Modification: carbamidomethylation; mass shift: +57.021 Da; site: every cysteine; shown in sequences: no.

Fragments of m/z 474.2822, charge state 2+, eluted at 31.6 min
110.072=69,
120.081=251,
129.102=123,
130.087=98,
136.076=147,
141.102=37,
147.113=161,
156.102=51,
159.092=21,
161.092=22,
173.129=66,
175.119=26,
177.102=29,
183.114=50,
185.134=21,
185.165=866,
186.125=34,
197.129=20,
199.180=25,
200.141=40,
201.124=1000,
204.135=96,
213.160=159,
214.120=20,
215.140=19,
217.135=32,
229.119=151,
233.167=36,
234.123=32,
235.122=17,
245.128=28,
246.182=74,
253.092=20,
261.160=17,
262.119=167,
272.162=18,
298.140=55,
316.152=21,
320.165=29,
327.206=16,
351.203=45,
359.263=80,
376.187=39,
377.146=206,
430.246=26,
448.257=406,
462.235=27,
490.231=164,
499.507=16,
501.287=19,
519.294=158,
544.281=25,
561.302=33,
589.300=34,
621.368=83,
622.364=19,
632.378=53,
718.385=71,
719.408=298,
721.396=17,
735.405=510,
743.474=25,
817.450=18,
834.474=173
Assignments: 147.113 -> y1 | 246.182 -> y2 | 359.263 -> y3 | 621.368 -> y5 | 735.405 -> y6 | 834.474 -> y7 | 213.160 -> b2 | 327.206 -> b3 | 589.300 -> b5 | 129.102 -> y1-H2O | 130.087 -> y1-NH3 | 718.385 -> y6-NH3 | 817.450 -> y7-NH3 | 185.165 -> a2 | 561.302 -> a5 | 376.187 -> internal FDL | 377.146 -> internal NFD | 490.231 -> internal NFDL | 120.081 -> F immonium
Possible peptides: {"LVNFDLVK": "99%"}
PTMs: none | Theoretical neutral mass: 946.5488 Da | Intensity explained: 47% | Cleavages seen: 6 of 7 | Neutral mass: 946.550 Da
Likely also present: DISLAPFGK (2+, m/z 474.26): 204.135 -> y2 | 229.119 -> b2 | 316.152 -> b3 | 351.203 -> y3 | 448.257 -> y4 | 519.294 -> y5 | 632.378 -> y6 | 719.408 -> y7

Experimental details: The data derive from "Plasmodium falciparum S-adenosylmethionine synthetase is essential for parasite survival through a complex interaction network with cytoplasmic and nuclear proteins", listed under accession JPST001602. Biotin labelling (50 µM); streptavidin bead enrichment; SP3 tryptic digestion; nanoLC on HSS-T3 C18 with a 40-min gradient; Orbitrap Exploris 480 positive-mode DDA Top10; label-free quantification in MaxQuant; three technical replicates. Experimental condition: organism: Plasmodium falciparum; strain: NF54; extract: streptavidin pull-down of biotinylated proteins; method: nanoLC-MS/MS Orbitrap Exploris 480 DDA positive mode. Protease: trypsin. Fragmentation used: HCD.